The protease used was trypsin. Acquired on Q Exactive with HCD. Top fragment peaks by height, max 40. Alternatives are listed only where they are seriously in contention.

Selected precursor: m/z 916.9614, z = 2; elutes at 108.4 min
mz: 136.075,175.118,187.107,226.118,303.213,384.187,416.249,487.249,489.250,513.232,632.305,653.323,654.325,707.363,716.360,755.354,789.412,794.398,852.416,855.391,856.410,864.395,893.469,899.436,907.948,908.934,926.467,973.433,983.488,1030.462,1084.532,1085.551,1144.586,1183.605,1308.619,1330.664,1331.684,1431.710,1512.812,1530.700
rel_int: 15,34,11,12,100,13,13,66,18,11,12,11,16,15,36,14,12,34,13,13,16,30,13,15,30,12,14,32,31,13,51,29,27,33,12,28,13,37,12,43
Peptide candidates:
* AGSSVTFVTGHEEIDKR, high
Elemental formula: C78H125N23O28
Theoretical neutral mass: 1831.9064 Da
Precursor neutral mass: 1831.908 Da
Order taken from the database: A1-V5, E12-D15
Identified fragments: y1 +R 175.118 | y2 +K 303.213 | y6 789.412 | y7 +H 926.467 | y8 +G 983.488 | y9 +T 1084.532 | y10 +V 1183.605 | y11 +F 1330.664 | y12 +T 1431.710 | y12(2+) 716.360 | b15 1530.700 | y12-H2O(2+) 707.363 | b5-H2O 384.187 | b7-H2O 632.305 | precursor-H2O(2+) 907.948 | internal-SV 187.107